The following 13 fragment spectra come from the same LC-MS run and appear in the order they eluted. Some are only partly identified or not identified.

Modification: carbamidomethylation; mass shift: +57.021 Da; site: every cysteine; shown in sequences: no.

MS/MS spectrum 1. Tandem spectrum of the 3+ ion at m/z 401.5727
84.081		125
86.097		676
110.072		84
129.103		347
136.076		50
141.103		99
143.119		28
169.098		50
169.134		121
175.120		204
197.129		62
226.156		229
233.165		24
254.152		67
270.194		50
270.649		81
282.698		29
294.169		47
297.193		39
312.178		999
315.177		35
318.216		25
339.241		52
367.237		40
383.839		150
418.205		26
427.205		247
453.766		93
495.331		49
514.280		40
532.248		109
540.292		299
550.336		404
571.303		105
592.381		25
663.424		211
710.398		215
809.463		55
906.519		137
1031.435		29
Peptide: APKPVGIIDHR [0.99]
Mass error: +2.6 ppm
Cleavages seen: 9 of 10
Fragment matches: 175.120 y1 | 312.178 y2 | 427.205 y3 | 540.292 y4 | 270.649 y4^2+ | 710.398 y6 | 809.463 y7 | 906.519 y8 | 453.766 y8^2+ | 169.098 b2 | 297.193 b3 | 550.336 b6 | 663.424 b7 | 294.169 y2-18 | 141.103 a2 | 169.134 internal PV-28 | 197.129 internal PV | 226.156 internal PK | 254.152 internal PVG | 367.237 internal PVGI | 592.381 internal PKPVGI | 84.081 imm. K-17 | 86.097 imm. L/I | 110.072 imm. H

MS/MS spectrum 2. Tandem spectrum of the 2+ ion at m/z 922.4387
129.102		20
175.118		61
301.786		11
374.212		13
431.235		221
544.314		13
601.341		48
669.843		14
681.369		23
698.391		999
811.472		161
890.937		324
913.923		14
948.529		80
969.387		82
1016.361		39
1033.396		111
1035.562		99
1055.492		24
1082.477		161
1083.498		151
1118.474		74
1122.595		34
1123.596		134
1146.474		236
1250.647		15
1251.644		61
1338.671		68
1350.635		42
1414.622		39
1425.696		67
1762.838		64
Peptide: ASGGM[+15.9949]SSQSSHLPGIGAQR [0.99]
Mass error: -0.8 ppm
Cleavages seen: 11 of 18
Fragment matches: 175.118 y1 | 374.212 y3 | 431.235 y4 | 544.314 y5 | 601.341 y6 | 698.391 y7 | 811.472 y8 | 948.529 y9 | 1035.562 y10 | 1122.595 y11 | 1250.647 y12 | 1033.396 b11 | 1146.474 b12 | 681.369 y7-17 | 1016.361 b11-17 | 1082.477 b12-64 | 913.923 precursor-17^2+

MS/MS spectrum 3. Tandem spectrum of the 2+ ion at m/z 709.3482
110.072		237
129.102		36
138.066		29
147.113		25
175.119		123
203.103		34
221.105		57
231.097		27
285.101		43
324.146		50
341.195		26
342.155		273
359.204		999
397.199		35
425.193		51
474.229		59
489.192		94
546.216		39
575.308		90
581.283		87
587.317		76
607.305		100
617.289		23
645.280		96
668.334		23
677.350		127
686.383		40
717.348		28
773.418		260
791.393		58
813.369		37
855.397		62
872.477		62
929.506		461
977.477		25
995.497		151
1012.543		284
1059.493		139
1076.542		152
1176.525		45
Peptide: FGHM[+15.9949]GVSVLDPSR [0.99]
Mass error: -0.1 ppm
Cleavages seen: 10 of 12
Fragment matches: 175.119 y1 | 359.204 y3 | 474.229 y4 | 587.317 y5 | 686.383 y6 | 773.418 y7 | 872.477 y8 | 929.506 y9 | 1076.542 y10 | 607.305 y11^2+ | 342.155 b3 | 489.192 b4 | 546.216 b5 | 645.280 b6 | 1059.493 b10 | 341.195 y3-18 | 1012.543 y10-64 | 575.308 y11-64^2+ | 324.146 b3-18 | 425.193 b4-64 | 581.283 b6-64 | 813.369 b8-18 | 995.497 b10-64 | 617.289 a6 | 677.350 precursor-64^2+ | 285.101 internal HM[+15.9949] | 110.072 imm. H

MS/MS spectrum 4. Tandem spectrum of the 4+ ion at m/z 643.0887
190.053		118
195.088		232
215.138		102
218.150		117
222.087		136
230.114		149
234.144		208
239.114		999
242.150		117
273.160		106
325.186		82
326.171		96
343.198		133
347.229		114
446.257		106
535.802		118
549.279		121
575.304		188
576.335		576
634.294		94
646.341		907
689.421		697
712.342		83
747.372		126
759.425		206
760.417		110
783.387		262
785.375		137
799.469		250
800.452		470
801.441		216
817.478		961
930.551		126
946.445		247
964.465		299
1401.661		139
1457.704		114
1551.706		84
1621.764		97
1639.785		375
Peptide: THPNVDKNVFNSSQAIQLTQISK [0.90]
Mass error: -1.5 ppm
Cleavages seen: 8 of 22
Fragment matches: 234.144 y2 | 347.229 y3 | 576.335 y5 | 689.421 y6 | 817.478 y7 | 239.114 b2 | 549.279 b5 | 1639.785 b15 | 799.469 y7-18 | 800.452 y7-17 | 1551.706 b14-17 | 1621.764 b15-18 | 215.138 internal LT | 230.114 internal TQ | 242.150 internal IQ | 343.198 internal VDK

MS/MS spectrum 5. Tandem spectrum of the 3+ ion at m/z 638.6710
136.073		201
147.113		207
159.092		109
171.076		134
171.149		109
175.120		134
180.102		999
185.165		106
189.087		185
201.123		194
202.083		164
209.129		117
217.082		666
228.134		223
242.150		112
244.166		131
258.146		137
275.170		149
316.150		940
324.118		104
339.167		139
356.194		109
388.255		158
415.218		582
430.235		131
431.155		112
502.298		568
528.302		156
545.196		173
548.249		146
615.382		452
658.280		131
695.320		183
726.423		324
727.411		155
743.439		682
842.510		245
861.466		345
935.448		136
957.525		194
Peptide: TDVVINSNNDVQINLQK [0.99]
Mass error: +3.0 ppm
Cleavages seen: 11 of 16
Fragment matches: 147.113 y1 | 275.170 y2 | 388.255 y3 | 502.298 y4 | 615.382 y5 | 743.439 y6 | 842.510 y7 | 217.082 b2 | 316.150 b3 | 415.218 b4 | 528.302 b5 | 258.146 y2-17 | 189.087 a2 | 202.083 internal NS | 228.134 internal IN | 242.150 internal QI | 356.194 internal QIN

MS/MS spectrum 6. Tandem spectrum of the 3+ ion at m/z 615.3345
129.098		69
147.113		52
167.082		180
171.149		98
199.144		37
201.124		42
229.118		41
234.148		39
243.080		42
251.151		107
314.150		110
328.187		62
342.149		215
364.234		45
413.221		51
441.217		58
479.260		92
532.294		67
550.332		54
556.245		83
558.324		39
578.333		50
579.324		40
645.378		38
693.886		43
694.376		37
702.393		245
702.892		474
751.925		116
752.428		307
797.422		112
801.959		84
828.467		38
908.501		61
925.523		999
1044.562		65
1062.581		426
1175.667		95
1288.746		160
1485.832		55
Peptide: [-17.0265]-QMVVDILHPNRPNISK [0.99]
Mass error: +2.3 ppm
Cleavages seen: 11 of 15
Fragment matches: 147.113 y1 | 234.148 y2 | 558.324 y5 | 828.467 y7 | 925.523 y8 | 1062.581 y9 | 1175.667 y10 | 1288.746 y11 | 702.393 y12^2+ | 751.925 y13^2+ | 243.080 b2 | 342.149 b3 | 441.217 b4 | 556.245 b5 | 908.501 y8-17 | 1044.562 y9-18 | 693.886 y12-17^2+ | 1485.832 y13-17 | 797.422 b14-17^2+ | 314.150 a3 | 413.221 a4 | 171.149 internal VV-28 | 199.144 internal VV | 201.124 internal IS | 229.118 internal DI | 251.151 internal LH | 328.187 internal VDI | 364.234 internal ILH | 479.260 internal DILH

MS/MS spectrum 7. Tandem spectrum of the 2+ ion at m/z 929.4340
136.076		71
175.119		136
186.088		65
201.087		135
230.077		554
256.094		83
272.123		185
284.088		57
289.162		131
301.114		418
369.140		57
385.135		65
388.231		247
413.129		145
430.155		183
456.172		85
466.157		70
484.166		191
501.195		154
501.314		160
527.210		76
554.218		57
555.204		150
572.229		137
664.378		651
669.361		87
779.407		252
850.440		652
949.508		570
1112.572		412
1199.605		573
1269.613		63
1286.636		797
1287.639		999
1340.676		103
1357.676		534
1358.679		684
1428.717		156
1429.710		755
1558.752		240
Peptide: DNAEAASSYVADYIVNR [0.98]
Mass error: -0.3 ppm
Cleavages seen: 15 of 16
Fragment matches: 175.119 y1 | 289.162 y2 | 388.231 y3 | 501.314 y4 | 664.378 y5 | 779.407 y6 | 850.440 y7 | 949.508 y8 | 1112.572 y9 | 1199.605 y10 | 1286.636 y11 | 1357.676 y12 | 1428.717 y13 | 230.077 b2 | 301.114 b3 | 430.155 b4 | 501.195 b5 | 572.229 b6 | 1269.613 y11-17 | 284.088 b3-17 | 413.129 b4-17 | 484.166 b5-17 | 554.218 b6-18 | 555.204 b6-17 | 186.088 internal NA | 201.087 internal AE | 272.123 internal AEA | 136.076 imm. Y | 1287.639 y11 isotope | 1358.679 y12 isotope

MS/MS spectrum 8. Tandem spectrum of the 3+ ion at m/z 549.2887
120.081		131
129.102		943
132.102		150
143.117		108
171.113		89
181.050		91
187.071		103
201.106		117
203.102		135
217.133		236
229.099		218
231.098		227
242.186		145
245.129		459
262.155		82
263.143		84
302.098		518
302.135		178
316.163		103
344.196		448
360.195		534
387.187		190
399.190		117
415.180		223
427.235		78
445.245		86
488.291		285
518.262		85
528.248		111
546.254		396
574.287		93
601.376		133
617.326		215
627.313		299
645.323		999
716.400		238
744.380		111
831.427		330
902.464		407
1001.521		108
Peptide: TEAPFVVADDLKPML [0.99]
Mass error: +0.6 ppm
Cleavages seen: 13 of 14
Fragment matches: 132.102 y1 | 263.143 y2 | 360.195 y3 | 488.291 y4 | 601.376 y5 | 716.400 y6 | 831.427 y7 | 902.464 y8 | 231.098 b2 | 302.135 b3 | 399.190 b4 | 546.254 b5 | 645.323 b6 | 528.248 b5-18 | 627.313 b6-18 | 203.102 a2 | 518.262 a5 | 617.326 a6 | 143.117 internal VA-28 | 171.113 internal VA | 187.071 internal AD | 201.106 internal PM-28 | 217.133 internal PF-28 | 229.099 internal PM | 242.186 internal LK | 245.129 internal PF | 302.098 internal ADD | 316.163 internal APF | 344.196 internal PFV | 415.180 internal ADDL | 120.081 imm. F

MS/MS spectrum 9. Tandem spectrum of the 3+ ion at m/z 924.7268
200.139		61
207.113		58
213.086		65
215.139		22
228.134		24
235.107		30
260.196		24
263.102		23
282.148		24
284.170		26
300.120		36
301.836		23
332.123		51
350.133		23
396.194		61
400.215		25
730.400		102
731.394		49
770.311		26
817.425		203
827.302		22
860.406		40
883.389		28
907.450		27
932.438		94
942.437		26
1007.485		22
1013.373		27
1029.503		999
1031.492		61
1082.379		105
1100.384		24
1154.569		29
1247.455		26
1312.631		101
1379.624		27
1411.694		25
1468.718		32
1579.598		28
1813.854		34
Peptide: IGM[+15.9949]ACDYGESFFDSFPDSPACAALK [0.90]
Mass error: +1.2 ppm
Cleavages seen: 9 of 24
Fragment matches: 260.196 y2 | 730.400 y7 | 817.425 y8 | 932.438 y9 | 1029.503 y10 | 827.302 b7 | 1013.373 b9 | 1100.384 b10 | 1247.455 b11 | 400.215 y8-18^2+ | 1082.379 b10-18 | 207.113 internal SF-28 | 213.086 internal PD | 235.107 internal SF | 263.102 internal FD | 300.120 internal PDS | 332.123 internal YGE-18 | 350.133 internal YGE
Looks chimeric with: QVAEEAGFQPTFGVGTFFTNDFVHK, charge 3, m/z 925.11; its peaks: 228.134 b2 | 284.170 y2 | 1007.485 y8 | 1312.631 y11 | 1411.694 y12 | 1468.718 y13

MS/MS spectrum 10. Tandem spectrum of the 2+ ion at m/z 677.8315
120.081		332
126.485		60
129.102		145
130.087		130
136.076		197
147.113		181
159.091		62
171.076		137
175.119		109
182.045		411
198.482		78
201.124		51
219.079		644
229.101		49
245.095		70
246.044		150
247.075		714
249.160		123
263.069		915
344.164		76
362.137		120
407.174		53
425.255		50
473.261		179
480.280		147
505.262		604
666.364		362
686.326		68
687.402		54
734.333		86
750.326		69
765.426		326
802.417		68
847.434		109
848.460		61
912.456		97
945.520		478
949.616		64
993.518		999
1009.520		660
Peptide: DMVPM[+15.9949]VWGYIK [0.55]; else DM[+15.9949]VPMVWGYIK [0.45]
Too few site-determining ions to place the modification firmly.
Fragment matches under the best match: 147.113 y1 | 480.280 y4 | 666.364 y5 | 765.426 y6 | 912.456 y7 | 1009.520 y8 | 505.262 y8^2+ | 247.075 b2 | 129.102 y1-18 | 130.087 y1-17 | 848.460 y7-64 | 945.520 y8-64 | 473.261 y8-64^2+ | 219.079 a2 | 245.095 internal PM[+15.9949] | 344.164 internal VPM[+15.9949] | 407.174 internal WGY | 750.326 internal PM[+15.9949]VWGY | 136.076 imm. Y | 159.091 imm. W

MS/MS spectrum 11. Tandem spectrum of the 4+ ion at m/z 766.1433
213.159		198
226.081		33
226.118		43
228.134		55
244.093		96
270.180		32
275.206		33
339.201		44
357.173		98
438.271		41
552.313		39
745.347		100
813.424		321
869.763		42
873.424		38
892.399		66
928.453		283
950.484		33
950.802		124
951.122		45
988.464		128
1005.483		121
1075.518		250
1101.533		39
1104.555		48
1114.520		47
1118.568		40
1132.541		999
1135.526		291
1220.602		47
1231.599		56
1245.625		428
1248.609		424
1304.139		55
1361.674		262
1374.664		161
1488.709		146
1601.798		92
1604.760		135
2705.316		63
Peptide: VIGSVGSDEKLDFIINELGFDGGFNYKK [0.99]
Mass error: -0.1 ppm
Cleavages seen: 15 of 27
Fragment matches: 275.206 y2 | 438.271 y3 | 552.313 y4 | 813.424 y7 | 928.453 y8 | 1075.518 y9 | 1132.541 y10 | 1245.625 y11 | 1374.664 y12 | 1488.709 y13 | 1601.798 y14 | 1231.599 y21^2+ | 2705.316 y24 | 213.159 b2 | 270.180 b3 | 1114.520 y10-18 | 339.201 b4-18 | 1304.139 b25-17^2+ | 226.081 internal NE-18 | 228.134 internal IN | 244.093 internal NE | 357.173 internal INE

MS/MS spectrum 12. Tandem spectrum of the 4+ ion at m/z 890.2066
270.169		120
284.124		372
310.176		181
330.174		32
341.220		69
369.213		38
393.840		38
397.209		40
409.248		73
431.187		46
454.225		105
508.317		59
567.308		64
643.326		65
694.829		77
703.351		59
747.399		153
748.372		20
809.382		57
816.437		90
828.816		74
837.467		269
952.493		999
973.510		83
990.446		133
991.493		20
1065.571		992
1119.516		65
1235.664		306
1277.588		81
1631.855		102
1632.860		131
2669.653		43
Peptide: VAVAYKDPQTGEEVEYFPADLGILDSLEVVYK [0.90]
Mass error: +3.0 ppm
Cleavages seen: 11 of 31
Fragment matches: 310.176 y2 | 409.248 y3 | 508.317 y4 | 837.467 y7 | 952.493 y8 | 1065.571 y9 | 1235.664 y11 | 1631.855 y15 | 816.437 y15^2+ | 341.220 b4 | 747.399 b7 | 694.829 b13^2+ | 284.124 internal PAD | 431.187 internal FPAD | 454.225 internal PADLG | 567.308 internal PADLGI | 1632.860 y15 isotope

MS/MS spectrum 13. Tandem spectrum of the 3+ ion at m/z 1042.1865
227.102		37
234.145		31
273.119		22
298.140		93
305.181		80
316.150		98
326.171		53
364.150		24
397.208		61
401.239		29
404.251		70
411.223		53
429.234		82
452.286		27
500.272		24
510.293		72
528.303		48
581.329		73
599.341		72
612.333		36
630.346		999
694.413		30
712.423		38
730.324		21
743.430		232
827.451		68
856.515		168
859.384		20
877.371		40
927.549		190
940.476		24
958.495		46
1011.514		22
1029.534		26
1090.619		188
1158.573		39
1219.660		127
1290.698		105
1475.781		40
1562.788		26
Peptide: ESVIVALDMAEFEQSGQAEYALIPEVASK [0.99]
Mass error: +1.8 ppm
Cleavages seen: 20 of 28
Fragment matches: 234.145 y2 | 305.181 y3 | 404.251 y4 | 630.346 y6 | 743.430 y7 | 856.515 y8 | 927.549 y9 | 1090.619 y10 | 1219.660 y11 | 1290.698 y12 | 1475.781 y14 | 316.150 b3 | 429.234 b4 | 528.303 b5 | 599.341 b6 | 712.423 b7 | 827.451 b8 | 958.495 b9 | 1029.534 b10 | 1158.573 b11 | 612.333 y6-18 | 298.140 b3-18 | 411.223 b4-18 | 510.293 b5-18 | 581.329 b6-18 | 694.413 b7-18 | 940.476 b9-18 | 1011.514 b10-18 | 401.239 a4 | 227.102 internal PE | 273.119 internal QSG | 326.171 internal PEV | 364.150 internal AEY | 397.208 internal PEVA

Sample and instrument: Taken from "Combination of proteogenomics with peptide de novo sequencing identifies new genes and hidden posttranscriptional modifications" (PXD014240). The sample derives from Sordaria macrospora. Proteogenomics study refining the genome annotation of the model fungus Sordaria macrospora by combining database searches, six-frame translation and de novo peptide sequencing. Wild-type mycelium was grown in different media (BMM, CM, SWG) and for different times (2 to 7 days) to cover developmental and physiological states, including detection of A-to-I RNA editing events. Recorded for this sample: strain: R19027 (wild type); genotype: wild type; genome: PRJNA391581; material: mycelium; time: 7 days; medium: BMM liquid medium; method: trypsin digestion, pH 8. Digested with trypsin.